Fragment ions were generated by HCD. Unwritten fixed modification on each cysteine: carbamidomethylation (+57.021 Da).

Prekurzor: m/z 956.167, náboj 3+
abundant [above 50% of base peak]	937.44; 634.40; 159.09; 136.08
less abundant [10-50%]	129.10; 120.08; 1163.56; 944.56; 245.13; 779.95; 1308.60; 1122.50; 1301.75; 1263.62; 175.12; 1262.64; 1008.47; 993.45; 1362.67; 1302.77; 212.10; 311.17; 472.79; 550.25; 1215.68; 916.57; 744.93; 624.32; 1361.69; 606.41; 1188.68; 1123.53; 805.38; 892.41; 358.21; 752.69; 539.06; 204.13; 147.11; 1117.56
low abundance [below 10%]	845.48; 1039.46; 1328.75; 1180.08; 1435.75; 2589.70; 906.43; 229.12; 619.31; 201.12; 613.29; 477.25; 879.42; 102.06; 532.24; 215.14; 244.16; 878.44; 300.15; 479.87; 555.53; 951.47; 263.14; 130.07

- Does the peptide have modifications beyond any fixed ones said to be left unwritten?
  No, nothing to report.

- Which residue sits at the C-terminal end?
  Lysine, symbol K.

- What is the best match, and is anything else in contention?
  1) RAPPVIPNVPFLWAWNAPSEFCLGK | 0.99

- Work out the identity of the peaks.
  937.44: y(8), 634.40: b(6), 159.09: Imm-W, 129.10: y(1)-H2O, 120.08: Imm-F, 944.56: b(9), 245.13: int(PF), 779.95: b(14)++, 1308.60: y(11), 1122.50: y(10), 1301.75: b(12), 1262.64: y(22)-H2O++, 1008.47: y(9), 212.10: int(PN), 311.17: int(PNV), 472.79: b(9)++, 916.57: a(9), 624.32: y(5), 606.41: a(6), 1188.68: b(11), 358.21: int(PFL), 204.13: y(2), 147.11: y(1), 845.48: b(8), 477.25: y(4), 102.06: Imm-E

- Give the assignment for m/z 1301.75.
  The peak at m/z 1301.75 is assigned to b(12), which represents the first 12 residues (RAPPVIPNVPFL), charge 1+.